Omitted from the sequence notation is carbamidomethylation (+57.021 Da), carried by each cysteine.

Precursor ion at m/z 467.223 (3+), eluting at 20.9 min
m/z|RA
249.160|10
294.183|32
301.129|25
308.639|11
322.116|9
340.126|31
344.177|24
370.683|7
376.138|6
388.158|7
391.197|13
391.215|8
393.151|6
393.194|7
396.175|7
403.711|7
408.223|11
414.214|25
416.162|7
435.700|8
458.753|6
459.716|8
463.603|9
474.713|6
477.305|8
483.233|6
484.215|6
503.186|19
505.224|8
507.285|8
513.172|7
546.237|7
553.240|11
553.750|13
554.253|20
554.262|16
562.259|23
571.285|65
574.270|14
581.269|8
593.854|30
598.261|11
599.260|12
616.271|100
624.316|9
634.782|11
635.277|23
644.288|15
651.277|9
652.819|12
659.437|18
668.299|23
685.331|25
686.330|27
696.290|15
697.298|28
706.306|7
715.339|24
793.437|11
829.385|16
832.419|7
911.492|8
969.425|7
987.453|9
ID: LYHSDVNYNFK [very high, 99%]
Modified residues: none
Formula: C65H90N16O19
Calculated mass: 1398.6568 Da
Matched intensity: 56%
Observed mass: 1398.647 Da
Residues the ladder does not order: L1-Y2, S4-D5, F10-K11
Fragment annotation:
m/z 249.160: a2
m/z 294.183: y2
m/z 301.129: int. YH
m/z 308.639: b5^2
m/z 322.116: int. HSD-H2O
m/z 340.126: int. HSD
m/z 388.158: int. YHS
m/z 391.197: y3-NH3
m/z 408.223: y3
m/z 414.214: b3
m/z 483.233: b4-H2O
m/z 503.186: int. YHSD
m/z 553.750: b9^2
m/z 554.262: y4-NH3
m/z 562.259: y9^2
m/z 571.285: y4
m/z 598.261: b5-H2O
m/z 616.271: b5
m/z 634.782: y10-H2O^2
m/z 635.277: y10-NH3^2
m/z 668.299: y5-NH3
m/z 685.331: y5
m/z 715.339: b6
m/z 829.385: b7
m/z 969.425: y8-NH3

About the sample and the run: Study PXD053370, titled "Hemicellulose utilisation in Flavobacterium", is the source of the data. The sample was obtained from Flavobacterium sp. F52. Sample details: strain: DSM2064 (UW101); material: whole cells; medium: minimal A medium with xyloglucan. The proteins underwent trypsin digestion. The instrument was Orbitrap Fusion.